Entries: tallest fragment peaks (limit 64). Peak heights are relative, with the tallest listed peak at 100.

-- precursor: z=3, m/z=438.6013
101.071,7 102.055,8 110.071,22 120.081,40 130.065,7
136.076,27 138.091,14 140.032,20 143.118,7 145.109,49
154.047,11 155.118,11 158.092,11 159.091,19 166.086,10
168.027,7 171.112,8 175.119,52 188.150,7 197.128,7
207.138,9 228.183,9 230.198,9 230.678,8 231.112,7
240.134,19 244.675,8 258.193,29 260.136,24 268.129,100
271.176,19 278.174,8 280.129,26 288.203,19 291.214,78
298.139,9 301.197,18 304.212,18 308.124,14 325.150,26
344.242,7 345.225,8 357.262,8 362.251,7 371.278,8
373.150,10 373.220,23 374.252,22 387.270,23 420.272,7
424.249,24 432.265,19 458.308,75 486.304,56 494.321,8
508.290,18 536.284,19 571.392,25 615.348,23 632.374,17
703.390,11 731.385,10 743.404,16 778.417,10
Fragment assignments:
| m/z | ion |
|---|---|
| 175.119 | y1+ +R |
| 288.203 | y2+ +L |
| 387.270 | y3+ +V |
| 458.308 | y4+ +A |
| 571.392 | y5+ +L |
| 258.193 | b1+ +[+144.1021]-L |
| 371.278 | b2+ +L |
| 486.304 | b3+ +D |
| 615.348 | b4+ +E |
| 743.404 | b5+ +Q |
| 158.092 | y1-NH3+ |
| 271.176 | y2-NH3+ |
| 230.198 | a1+ |
| 101.071 | Q immonium |
| 102.055 | E immonium |
| 145.109 | cleaved tag |
Putative peptide: [+144.1021]-LLDEQLAVLR (secure)
Calculated monoisotopic mass: 1312.7836 Da; Precursor error: -1.2 ppm; Backbone bonds with an ion: 9 of 9

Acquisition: The sample originates from Mus musculus. Recorded for this sample: material: sperm; itraq mix: Cmtm4 knockout and wild type. Peptides were generated by digestion with trypsin. Instrument: Q Exactive.